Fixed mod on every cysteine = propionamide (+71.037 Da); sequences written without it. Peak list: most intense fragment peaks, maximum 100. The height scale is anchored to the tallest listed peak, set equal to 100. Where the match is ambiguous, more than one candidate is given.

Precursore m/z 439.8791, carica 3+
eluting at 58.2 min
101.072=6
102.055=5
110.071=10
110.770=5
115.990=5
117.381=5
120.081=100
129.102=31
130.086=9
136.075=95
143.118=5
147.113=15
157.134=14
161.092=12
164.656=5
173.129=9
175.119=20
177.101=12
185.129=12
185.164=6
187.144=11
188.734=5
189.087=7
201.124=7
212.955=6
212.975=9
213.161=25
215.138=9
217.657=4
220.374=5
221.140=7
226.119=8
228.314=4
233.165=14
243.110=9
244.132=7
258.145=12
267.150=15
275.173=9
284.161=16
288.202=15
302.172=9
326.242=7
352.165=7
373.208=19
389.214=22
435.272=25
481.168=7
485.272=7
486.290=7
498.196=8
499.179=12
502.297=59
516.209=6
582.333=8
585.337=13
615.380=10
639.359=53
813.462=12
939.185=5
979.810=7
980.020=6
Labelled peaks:
mz,ion
175.119,y(1)
288.202,y(2)
435.272,y(3)
582.333,y(4)
639.359,y(5)
516.209,b(5)
498.196,b(5)-H2O
499.179,b(5)-NH3
101.072,a(1)
352.165,internal GFF
102.055,Imm-E
120.081,Imm-F
136.075,Imm-Y
Proposed sequence: QEGNSYGFFLR (high)
Mods: none | Formula: C60H84N16O18 | Theoretical neutral mass: 1316.6149 Da | Bond coverage: 6 of 10 | Source protein: Na(+)/H(+) exchange regulatory cofactor NHE-RF3 (PDZK1, Q3T0X8) | Protein positions: 15-25 | Taxon: Bos taurus | Measured neutral mass: 1316.615 Da | Residues the ladder does not order: Q1-S5
Looks chimeric with: TSIAIDTIINQK, 3+, precursor 439.59. Ions: y(1) 147.113, b(2) 189.087, y(2) 275.173, b(3) 302.172, b(4) 373.208, y(3) 389.214, b(5) 486.290, y(4) 502.297, y(5) 615.380

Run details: The sample was prepared from Bos taurus. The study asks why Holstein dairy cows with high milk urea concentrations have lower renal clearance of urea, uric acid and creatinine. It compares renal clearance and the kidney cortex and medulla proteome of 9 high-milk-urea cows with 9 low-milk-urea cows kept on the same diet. Recorded for this sample: strain: German Holstein; material: kidney cortex and medulla; medium: total mixed ration, 15% crude protein. Proteolysis: trypsin. MS used: Q Exactive HF.